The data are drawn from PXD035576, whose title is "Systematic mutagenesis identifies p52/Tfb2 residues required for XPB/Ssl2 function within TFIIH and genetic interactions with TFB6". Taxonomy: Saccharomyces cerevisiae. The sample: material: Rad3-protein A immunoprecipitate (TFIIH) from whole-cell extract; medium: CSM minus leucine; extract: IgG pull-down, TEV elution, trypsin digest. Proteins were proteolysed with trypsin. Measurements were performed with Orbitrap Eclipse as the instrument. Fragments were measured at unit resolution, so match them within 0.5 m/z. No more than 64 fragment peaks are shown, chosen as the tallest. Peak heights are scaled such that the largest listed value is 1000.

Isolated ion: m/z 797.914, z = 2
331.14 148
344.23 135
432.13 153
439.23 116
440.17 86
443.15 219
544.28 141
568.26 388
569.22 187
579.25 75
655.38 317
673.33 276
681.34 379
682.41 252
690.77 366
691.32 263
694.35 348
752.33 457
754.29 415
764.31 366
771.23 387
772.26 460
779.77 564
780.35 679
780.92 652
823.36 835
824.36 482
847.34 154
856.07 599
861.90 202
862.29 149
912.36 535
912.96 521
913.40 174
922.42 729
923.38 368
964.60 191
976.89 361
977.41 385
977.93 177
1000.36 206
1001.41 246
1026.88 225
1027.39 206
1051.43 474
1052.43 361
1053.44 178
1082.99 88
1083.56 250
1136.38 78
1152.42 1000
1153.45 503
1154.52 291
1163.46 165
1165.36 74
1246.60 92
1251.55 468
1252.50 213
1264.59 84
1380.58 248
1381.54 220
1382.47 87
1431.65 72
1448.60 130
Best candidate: TLEVTEVEDFTALK
Estimated confidence: 0.99
Modified residues: none
Calculated mass: 1593.8138 Da
Bond coverage: 11 of 13
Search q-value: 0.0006
Protein: General transcription and DNA repair factor IIH helicase subunit XPD/RAD3 (RAD3, P06839)
Organism: Saccharomyces cerevisiae
Identified fragments: {"y10": 1152.42, "y7": 823.36, "y8": 922.42, "y10+i": 1153.45, "y7+i": 824.36, "y9": 1051.43, "y11": 1251.55, "b7": 772.26, "b7-H2O": 754.29, "y8+i": 923.38, "y12^2": 690.77, "y9+i": 1052.43, "y6": 694.35, "b6": 673.33, "y12": 1380.58, "y12+i": 1381.54, "b4": 443.15, "y11+i": 1252.50, "b10": 1163.46, "y4": 432.13, "y3": 331.14, "b5": 544.28, "b3": 344.23, "b13": 1448.60, "b11-H2O": 1246.60, "b11": 1264.59, "y5": 579.25, "b13-NH3": 1431.65}